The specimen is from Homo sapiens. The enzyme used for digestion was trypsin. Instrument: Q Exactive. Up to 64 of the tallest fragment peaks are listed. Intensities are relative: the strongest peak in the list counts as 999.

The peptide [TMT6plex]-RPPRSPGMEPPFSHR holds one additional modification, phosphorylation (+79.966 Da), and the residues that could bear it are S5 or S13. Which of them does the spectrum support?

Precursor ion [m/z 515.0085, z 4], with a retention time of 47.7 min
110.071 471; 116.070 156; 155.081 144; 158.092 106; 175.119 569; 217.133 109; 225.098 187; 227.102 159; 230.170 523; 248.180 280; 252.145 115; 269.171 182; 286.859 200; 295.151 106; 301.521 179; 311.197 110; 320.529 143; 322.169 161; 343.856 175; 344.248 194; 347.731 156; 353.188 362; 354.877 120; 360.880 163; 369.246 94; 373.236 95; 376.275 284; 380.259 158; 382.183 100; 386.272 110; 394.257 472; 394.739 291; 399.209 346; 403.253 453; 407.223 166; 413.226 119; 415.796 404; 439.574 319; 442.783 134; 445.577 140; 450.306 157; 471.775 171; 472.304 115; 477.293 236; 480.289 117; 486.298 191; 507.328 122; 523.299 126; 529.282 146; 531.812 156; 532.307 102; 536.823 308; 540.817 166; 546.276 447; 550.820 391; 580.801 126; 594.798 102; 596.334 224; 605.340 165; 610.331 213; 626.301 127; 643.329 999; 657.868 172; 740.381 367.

There is a fit between y(4) at 546.276, y(5) at 643.329 and y(6) at 740.381 and S5, and none between y(4) at 546.276, y(5) at 643.329 and y(6) at 740.381 and S13. The peptide is [TMT6plex]-RPPRS[Phospho]PGMEPPFSHR; the site is S5.

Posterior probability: 99%
Identified fragments:
ion	m/z
immonium H	110.07
y(1)-NH3	158.09
y(1)	175.12
tag ion	230.17
y(2)-NH3	295.15
y(5) 2+	322.17
b(7) 3+	353.19
y(3)-NH3	382.18
b(1)	386.27
y(3)	399.21
b(5)-H3PO4 2+	403.25
b(7)-H3PO4 2+	480.29
b(7) 2+	529.28
y(4)	546.28
b(8) 2+	594.80
b(9)-H3PO4 2+	610.33
y(5)-NH3	626.30
y(5)	643.33
y(6)	740.38